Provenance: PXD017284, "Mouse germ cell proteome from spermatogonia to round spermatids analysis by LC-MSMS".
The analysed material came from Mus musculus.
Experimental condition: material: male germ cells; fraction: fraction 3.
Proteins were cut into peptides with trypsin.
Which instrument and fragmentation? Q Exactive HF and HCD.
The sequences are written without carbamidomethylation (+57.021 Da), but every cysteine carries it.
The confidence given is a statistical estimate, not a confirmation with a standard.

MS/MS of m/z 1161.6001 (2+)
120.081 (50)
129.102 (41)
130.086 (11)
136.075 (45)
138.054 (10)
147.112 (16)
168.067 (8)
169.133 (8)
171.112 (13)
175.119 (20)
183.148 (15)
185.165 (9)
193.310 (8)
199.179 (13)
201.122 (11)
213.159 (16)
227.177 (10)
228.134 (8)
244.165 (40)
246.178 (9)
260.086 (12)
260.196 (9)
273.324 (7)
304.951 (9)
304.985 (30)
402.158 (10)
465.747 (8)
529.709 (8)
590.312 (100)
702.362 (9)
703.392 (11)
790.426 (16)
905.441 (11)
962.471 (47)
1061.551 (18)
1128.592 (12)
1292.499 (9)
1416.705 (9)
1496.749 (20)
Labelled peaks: 129.10 [y1-H2O+], 130.09 [y1-NH3+], 136.08 [imm(Y)], 147.11 [y1+], 185.17 [a2+], 201.12 [internal-SL], 213.16 [b2+], 260.09 [internal-GN[+0.9840]S], 590.31 [y6+], 703.39 [y7+], 790.43 [y8+], 962.47 [y10+], 1061.55 [y11+]
Likeliest peptide: VLTSVDQYLELVGN[+0.9840]SLPGTTSK, highly likely
Modifications: deamidation on N14 | Elemental formula: C102H168N24O37 | Calculated monoisotopic mass: 2321.2002 Da | Cleavages seen: 7 of 21 | Source protein: Protein Niban 2 (Niban2, Q8R1F1) | Protein's organism: Mus musculus | Neutral mass: 2321.186 Da | Residues the ladder does not order: V1-L2, T3-L11, G13-N14, P17-S21